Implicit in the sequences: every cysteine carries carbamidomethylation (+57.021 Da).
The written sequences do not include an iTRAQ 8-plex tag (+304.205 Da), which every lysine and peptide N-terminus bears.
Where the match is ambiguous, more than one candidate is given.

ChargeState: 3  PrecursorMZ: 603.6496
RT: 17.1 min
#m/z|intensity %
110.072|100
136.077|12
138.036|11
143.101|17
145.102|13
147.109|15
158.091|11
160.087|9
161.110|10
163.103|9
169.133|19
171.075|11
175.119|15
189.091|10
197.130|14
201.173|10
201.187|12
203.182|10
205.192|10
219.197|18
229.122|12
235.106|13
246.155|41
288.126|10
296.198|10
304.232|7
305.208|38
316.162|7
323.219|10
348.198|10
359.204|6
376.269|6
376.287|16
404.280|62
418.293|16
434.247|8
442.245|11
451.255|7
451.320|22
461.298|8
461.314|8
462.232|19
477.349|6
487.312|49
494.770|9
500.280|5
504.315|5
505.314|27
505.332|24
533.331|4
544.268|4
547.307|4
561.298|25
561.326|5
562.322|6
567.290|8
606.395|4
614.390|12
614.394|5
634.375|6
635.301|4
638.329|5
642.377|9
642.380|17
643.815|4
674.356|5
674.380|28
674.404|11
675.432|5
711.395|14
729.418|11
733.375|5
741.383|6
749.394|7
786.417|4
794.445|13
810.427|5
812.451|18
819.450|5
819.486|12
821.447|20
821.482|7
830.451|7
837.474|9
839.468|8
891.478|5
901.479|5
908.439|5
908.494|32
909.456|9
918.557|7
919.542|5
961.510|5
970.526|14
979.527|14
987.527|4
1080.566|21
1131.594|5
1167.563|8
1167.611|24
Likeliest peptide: VTHSTASFLVSEAR (very high, 99%)
PTMs: only the fixed ones; Molecular formula: C72[13C]7H129N22[15N]O25; Calculated monoisotopic mass: 1807.9735 Da; Error: -25.7 ppm; Explained intensity: 49%; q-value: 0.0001
Labelled peaks: 175.119 y1, 246.155 y2, 462.232 y4, 561.298 y5, 674.380 y6, 821.447 y7, 908.494 y8, 979.527 y9, 1080.566 y10, 1167.611 y11, 404.280 b1, 505.332 b2, 642.380 b3, 729.418 b4, 451.255 b6^2, 494.770 b7^2, 158.091 y1-NH3, 544.268 y5-NH3, 961.510 y9-H2O, 643.815 y12-H2O^2, 487.312 b2-H2O, 711.395 b4-H2O, 812.451 b5-H2O, 442.245 b6-H2O^2, 970.526 b7-H2O, 376.287 a1, 614.394 a3, 235.106 internal SF, 110.072 imm(H)

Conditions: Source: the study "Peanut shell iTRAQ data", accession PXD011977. Sample species: Arachis hypogaea. Sample conditions: run type: fraction series; material: shell; extract: high-pH reversed-phase peptide fraction; itraq channels: mixed treatment conditions. The protein sample was treated with trypsin for digestion. The experiment used TripleTOF 5600 as its mass spectrometer.